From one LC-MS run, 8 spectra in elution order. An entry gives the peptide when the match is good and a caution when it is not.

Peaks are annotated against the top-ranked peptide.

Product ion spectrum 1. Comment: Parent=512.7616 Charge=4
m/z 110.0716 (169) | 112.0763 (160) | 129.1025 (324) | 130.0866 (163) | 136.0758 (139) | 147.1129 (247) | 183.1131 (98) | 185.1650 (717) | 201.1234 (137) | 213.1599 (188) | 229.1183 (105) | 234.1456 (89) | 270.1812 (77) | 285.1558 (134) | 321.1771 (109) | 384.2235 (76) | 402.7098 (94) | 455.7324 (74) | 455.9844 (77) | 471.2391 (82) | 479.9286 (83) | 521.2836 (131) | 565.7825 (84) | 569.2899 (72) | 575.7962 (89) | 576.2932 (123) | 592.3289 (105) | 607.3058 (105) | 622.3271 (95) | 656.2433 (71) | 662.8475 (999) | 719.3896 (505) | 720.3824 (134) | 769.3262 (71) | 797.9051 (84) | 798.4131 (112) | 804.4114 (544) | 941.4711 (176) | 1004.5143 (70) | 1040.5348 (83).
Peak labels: 147.1129 = y1 +K | 565.7825 = y10++ | 622.3271 = y11++ +L | 797.9051 = y14++ +N(deam)HV | 607.3058 = y16+++ +PQ | 455.7324 = y16++++ | 229.1183 = b2 +LD | 129.1025 = y1-H2O | 130.0866 = y1-NH3 | 662.8475 = y12-H2O++ | 201.1234 = a2 | 110.0716 = imm(H) | 136.0758 = imm(Y) | 455.9844 = y16++++ isotope | 798.4131 = y14++ isotope
Ranked matches:
#1 LDPQN(deam)HVLYSNRSAAYAK (85%)
Mods: deamidation on N5
Elemental formula: C90H138N26O29
Calculated mass: 2047.0123 Da

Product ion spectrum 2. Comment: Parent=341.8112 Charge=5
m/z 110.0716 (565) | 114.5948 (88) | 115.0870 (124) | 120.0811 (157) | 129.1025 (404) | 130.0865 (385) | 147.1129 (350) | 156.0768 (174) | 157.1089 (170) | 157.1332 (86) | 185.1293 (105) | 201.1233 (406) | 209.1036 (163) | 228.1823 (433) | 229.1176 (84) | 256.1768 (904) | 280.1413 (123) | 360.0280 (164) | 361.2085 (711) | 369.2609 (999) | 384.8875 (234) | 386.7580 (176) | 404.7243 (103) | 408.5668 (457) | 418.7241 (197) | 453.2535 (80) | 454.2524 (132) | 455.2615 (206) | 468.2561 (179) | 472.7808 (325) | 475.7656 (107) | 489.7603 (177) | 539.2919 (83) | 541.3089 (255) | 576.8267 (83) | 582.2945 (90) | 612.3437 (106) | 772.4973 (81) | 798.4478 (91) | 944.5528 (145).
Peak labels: 147.1129 = y1 +K | 772.4973 = y7 | 386.7580 = y7++ | 944.5528 = y9 +GN(deam) | 472.7808 = y9++ | 541.3089 = y10++ +H | 361.2085 = y10+++ | 576.8267 = y11++ +A | 384.8875 = y11+++ | 612.3437 = y12++ +A | 408.5668 = y12+++ | 256.1768 = b2 +RV | 369.2609 = b3 +L | 129.1025 = y1-H2O | 130.0865 = y1-NH3 | 120.0811 = b2-NH3++ | 228.1823 = a2 | 157.1332 = int IA-CO | 185.1293 = int IA | 201.1233 = int SL | 209.1036 = int AH | 280.1413 = int AAH | 110.0716 = imm(H)
Ranked matches:
#1 RVLIAAHGN(deam)SLRGIVK (95%)
Mods: deamidation on N9
Elemental formula: C75H133N25O20
Calculated mass: 1704.0159 Da

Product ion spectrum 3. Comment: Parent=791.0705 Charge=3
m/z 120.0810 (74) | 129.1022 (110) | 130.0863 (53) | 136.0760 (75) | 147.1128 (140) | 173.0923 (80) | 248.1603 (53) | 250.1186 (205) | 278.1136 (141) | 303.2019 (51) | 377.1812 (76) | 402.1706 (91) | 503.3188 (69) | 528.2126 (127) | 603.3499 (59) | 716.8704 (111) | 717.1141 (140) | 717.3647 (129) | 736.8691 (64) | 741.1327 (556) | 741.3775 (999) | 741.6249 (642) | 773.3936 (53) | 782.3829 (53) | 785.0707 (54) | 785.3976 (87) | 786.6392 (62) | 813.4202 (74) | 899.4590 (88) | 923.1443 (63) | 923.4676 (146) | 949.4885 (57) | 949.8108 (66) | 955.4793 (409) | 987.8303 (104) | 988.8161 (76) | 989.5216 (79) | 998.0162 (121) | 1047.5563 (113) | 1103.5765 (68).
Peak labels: 147.1128 = y1 +K | 248.1603 = y2 +T | 603.3499 = y5 +NLQ | 989.5216 = y9 | 1103.5765 = y10 +N | 998.0162 = y17++ | 1047.5563 = y18++ +V | 278.1136 = b2 +NY | 377.1812 = b3 +V | 129.1022 = y1-H2O | 130.0863 = y1-NH3 | 250.1186 = a2 | 785.0707 = p-H2O+++ | 785.3976 = p-NH3+++ | 136.0760 = imm(Y)
Ranked matches:
#1 NYVEELNRHLNATVN(deam)NLQTK (70%)
#2 NYVEELNRHLNATVNN(deam)LQTK (10%)
#3 NYVEELNRHLN(deam)ATVNNLQTK (5%)

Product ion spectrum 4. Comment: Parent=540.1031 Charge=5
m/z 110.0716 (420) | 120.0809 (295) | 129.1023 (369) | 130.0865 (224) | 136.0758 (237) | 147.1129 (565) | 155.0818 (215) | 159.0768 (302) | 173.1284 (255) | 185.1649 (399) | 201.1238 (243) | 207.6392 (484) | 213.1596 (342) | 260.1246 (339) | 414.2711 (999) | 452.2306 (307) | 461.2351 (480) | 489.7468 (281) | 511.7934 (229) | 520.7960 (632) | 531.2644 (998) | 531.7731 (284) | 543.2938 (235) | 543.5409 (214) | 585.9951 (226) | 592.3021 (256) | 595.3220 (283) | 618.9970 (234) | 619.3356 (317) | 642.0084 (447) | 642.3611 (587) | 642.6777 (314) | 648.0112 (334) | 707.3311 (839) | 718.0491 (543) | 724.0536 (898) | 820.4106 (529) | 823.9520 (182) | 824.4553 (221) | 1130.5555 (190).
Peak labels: 147.1129 = y1 +K | 414.2711 = y4 +PGI | 207.6392 = y4++ | 543.2938 = b5 | 520.7960 = b9++ | 823.9520 = b15++ | 595.3220 = b16+++ +H | 618.9970 = b17+++ +A | 648.0112 = b18+++ +S | 724.0536 = b20+++ +ID | 129.1023 = y1-H2O | 130.0865 = y1-NH3 | 511.7934 = b9-H2O++ | 159.0768 = a2 | 110.0716 = imm(H) | 619.3356 = b17+++ isotope | 824.4553 = b15++ isotope
Ranked matches:
#1 EGSLRIIRN(deam)GIGIHEHASIDLPGIK (85%)
Mods: deamidation on N9
Elemental formula: C118H198N36O36
Calculated mass: 2695.4769 Da

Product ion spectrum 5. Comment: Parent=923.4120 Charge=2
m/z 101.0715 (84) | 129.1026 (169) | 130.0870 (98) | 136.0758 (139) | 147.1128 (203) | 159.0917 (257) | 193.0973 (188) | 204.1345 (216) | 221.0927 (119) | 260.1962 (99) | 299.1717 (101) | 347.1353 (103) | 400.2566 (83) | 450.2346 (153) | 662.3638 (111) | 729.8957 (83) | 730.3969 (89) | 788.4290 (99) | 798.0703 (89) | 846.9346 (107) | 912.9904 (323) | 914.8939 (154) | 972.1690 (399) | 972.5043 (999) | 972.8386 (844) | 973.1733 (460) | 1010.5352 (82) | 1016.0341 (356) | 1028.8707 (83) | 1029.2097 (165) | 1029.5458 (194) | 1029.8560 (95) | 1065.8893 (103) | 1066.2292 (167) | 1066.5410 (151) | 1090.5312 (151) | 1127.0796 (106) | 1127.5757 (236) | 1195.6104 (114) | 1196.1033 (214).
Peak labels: 147.1128 = y1 +K | 260.1962 = y2 +I | 662.3638 = y5 +ESW | 129.1026 = y1-H2O | 130.0870 = y1-NH3 | 101.0715 = a1 | 914.8939 = p-NH3++ | 159.0917 = imm(W)
Ranked matches:
#1 QFFRDMDDEESWIK (60%)

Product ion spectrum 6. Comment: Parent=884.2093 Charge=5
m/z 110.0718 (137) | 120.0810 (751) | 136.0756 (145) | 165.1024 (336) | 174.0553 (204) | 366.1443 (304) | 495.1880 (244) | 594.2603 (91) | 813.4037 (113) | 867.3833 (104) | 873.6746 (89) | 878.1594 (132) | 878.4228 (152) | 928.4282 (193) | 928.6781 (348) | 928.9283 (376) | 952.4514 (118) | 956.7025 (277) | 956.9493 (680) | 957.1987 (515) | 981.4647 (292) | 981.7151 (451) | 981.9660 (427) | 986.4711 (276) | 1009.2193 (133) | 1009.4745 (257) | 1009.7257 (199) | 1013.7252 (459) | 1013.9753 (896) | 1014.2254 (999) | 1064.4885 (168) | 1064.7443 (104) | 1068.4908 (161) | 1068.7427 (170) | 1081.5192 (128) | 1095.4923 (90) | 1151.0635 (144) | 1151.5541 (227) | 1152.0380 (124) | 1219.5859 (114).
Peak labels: 1151.0635 = y21++ | 1219.5859 = y22++ +H | 813.4037 = y22+++ | 986.4711 = y27+++ | 1081.5192 = y30+++ +GID | 366.1443 = b2 +FW(diox) | 495.1880 = b3 +E | 594.2603 = b4 +V | 110.0718 = imm(H) | 120.0810 = imm(F) | 136.0756 = imm(Y)
Ranked matches:
#1 FW(diox)EVISDEHGIDPTGTYHGDSDLQLDRISVYYNEATGGK (40%)

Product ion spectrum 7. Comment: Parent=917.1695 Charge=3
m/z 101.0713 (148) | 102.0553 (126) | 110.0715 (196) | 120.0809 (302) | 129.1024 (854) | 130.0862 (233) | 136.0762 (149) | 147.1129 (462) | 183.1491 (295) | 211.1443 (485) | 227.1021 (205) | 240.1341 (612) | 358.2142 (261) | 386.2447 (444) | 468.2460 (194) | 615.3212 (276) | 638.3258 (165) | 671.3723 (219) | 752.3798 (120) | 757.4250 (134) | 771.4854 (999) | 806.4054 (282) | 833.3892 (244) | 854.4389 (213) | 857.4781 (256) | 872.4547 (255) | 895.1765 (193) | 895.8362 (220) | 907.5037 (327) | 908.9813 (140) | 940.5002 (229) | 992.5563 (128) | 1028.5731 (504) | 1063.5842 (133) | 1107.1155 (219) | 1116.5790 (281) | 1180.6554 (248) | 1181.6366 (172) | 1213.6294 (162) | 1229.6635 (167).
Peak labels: 147.1129 = y1 +K | 771.4854 = y7 | 386.2447 = y7++ | 940.5002 = y17++ | 1213.6294 = y23++ | 211.1443 = b2 +IP | 757.4250 = b8 | 129.1024 = y1-H2O | 130.0862 = y1-NH3 | 183.1491 = a2 | 358.2142 = int PIF | 101.0713 = imm(Q) | 102.0553 = imm(E) | 110.0715 = imm(H) | 120.0809 = imm(F)
Ranked matches:
#1 IPIFSAAGLPHNEIAAQIC(diox)RQAGLVK (30%)

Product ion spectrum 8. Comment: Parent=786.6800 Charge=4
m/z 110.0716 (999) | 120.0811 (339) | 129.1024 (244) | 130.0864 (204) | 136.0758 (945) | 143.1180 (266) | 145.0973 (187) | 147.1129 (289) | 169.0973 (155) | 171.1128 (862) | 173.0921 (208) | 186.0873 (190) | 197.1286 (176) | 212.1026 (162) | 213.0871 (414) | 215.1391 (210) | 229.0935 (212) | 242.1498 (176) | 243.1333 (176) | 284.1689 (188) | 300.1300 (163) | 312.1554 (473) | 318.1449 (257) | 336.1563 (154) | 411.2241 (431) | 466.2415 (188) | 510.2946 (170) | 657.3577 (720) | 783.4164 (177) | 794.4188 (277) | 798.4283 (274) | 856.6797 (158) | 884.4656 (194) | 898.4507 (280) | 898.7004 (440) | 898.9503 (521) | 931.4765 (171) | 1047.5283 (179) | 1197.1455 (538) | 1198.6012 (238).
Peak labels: 147.1129 = y1 +K | 284.1689 = y2 +H | 783.4164 = y6 | 884.4656 = y7 +T | 1047.5283 = y8 +Y | 1197.1455 = y20++ | 798.4283 = y20+++ | 171.1128 = b2 +VA | 242.1498 = b3 +A | 129.1024 = y1-H2O | 130.0864 = y1-NH3 | 466.2415 = y4-H2O | 143.1180 = a2 | 169.0973 = int AP | 197.1286 = int VP | 213.0871 = int PD | 215.1391 = int TL | 312.1554 = int PDV | 411.2241 = int PDVV | 510.2946 = int PDVVV | 110.0716 = imm(H) | 136.0758 = imm(Y)
Ranked matches:
#1 VAAPDVVVPTLDTVRHEALLYTWLAEHK (90%)
Mods: none
Elemental formula: C145H227N37O41
Calculated mass: 3142.6815 Da

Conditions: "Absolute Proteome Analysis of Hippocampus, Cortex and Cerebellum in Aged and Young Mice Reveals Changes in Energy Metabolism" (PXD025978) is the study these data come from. Species: Mus musculus. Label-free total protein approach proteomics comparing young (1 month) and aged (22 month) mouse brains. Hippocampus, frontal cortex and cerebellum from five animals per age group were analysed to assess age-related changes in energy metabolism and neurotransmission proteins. Recorded for this sample: strain: C57BL/10J; extract: SDS lysate, MED FASP LysC and trypsin digest. The protein sample was treated with trypsin for digestion. The fragmentation method was HCD, and the measurements were made on Q Exactive HF.